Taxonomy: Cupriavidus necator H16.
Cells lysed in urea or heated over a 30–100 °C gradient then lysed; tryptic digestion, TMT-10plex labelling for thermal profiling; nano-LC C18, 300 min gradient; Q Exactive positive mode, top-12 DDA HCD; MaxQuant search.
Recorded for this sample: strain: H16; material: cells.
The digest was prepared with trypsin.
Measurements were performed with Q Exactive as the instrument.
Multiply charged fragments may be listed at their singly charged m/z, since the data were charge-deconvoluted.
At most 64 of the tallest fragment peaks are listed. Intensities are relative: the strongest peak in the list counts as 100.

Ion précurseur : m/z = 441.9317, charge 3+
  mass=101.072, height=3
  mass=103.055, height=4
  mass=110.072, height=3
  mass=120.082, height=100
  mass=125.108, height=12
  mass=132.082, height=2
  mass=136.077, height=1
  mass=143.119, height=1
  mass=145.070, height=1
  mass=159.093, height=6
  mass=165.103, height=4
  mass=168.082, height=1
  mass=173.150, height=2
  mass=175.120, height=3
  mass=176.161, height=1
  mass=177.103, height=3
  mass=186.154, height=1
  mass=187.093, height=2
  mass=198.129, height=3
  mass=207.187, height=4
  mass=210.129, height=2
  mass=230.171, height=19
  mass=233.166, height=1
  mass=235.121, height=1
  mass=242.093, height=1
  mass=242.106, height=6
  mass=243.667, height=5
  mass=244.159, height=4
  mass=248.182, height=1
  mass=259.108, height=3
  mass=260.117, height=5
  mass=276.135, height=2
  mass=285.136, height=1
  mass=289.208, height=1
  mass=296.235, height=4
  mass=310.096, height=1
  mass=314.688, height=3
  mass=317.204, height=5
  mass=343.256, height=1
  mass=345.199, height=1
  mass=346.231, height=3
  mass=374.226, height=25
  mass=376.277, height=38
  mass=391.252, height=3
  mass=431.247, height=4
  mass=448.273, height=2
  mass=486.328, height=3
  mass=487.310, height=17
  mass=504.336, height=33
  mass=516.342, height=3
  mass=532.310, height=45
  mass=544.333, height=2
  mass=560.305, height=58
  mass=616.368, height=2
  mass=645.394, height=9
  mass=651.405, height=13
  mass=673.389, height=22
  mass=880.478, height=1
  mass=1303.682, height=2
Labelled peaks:
ion	m/z
y(1) +K(tmt)	376.277
y(2) +Q	504.336
y(3) +F	651.405
b(1) +(tmt)-S	317.204
b(2) +G	374.226
b(3) +W	560.305
b(4) +L	673.389
y(2)-H2O	486.328
y(2)-NH3	487.310
y(2)-NH3 2+	244.159
a(1)	289.208
a(2)	346.231
a(3)	532.310
a(4)	645.394
internal-FQ	276.135
imm. Q	101.072
imm. F	120.082
imm. W	159.093
intact tag	230.171
Suggested sequence: (tmt)-SGWLFQK(tmt) (confidence 0.99)
Calculated mass: 1322.7753 Da; Share of listed intensity explained: 80%; Bond coverage: 6 of 6; Source protein: Ammonium transporter (amtB, Q0KEU9); Taxon: Cupriavidus necator; Measured neutral mass: 1322.773 Da